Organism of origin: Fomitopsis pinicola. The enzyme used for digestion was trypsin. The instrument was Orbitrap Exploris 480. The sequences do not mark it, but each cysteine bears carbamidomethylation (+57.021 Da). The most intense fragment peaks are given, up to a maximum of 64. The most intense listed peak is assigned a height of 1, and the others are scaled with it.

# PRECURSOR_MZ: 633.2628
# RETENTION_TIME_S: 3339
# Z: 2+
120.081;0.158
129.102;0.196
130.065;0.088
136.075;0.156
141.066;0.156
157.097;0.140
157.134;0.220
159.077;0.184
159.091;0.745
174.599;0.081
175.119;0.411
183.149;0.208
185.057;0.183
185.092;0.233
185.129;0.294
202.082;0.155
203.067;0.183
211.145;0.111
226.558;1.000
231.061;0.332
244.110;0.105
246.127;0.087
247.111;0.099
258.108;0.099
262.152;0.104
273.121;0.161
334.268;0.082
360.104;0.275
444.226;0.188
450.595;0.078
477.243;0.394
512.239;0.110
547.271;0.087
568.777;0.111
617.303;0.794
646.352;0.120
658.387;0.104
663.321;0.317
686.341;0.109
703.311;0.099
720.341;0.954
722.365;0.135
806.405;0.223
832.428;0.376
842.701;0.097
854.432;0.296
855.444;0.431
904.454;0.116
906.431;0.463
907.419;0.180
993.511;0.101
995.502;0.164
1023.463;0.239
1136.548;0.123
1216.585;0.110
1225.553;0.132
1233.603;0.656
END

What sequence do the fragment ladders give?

The precursor ion (m/z 633.2628, charge 2+) has a neutral mass of 1264.511 Da.

Stepping through the y ions from the C-terminus, beginning from water plus a proton (19.018):
y1 175.119: +156.101 = R
y2 262.152: +87.033 = S
y4 477.243: +215.091 = a gap (could be N + T, or Q + S, in either order)
y5 663.321: +186.078 = W
y6 720.341: +57.020 = G
y7 906.431: +186.090 = W
MH+ - last y ion: 359.09 = a gap of unknown composition

b series, read from the N-terminus, starting from a proton (1.007):
b2 231.061: +230.054 = maybe D + D
b3 360.104: +129.043 = E

Putting the steps together: <230.054>EWGW<215.091>SR. This is not a full sequence.

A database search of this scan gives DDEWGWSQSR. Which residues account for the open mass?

- DD: calculated 230.054, observed 230.054
- SQ: calculated 215.091, observed 215.091
Total: 1264.511 Da calculated, 1264.511 Da from the precursor.

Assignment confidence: 99%
What each peak is: W immonium (159.091), y1 (175.119), a2 (203.067), b2 (231.061), y2 (262.152), b3 (360.104), y4 (477.243), y5 (663.321), y6-NH3 (703.311), y6 (720.341), y7 (906.431)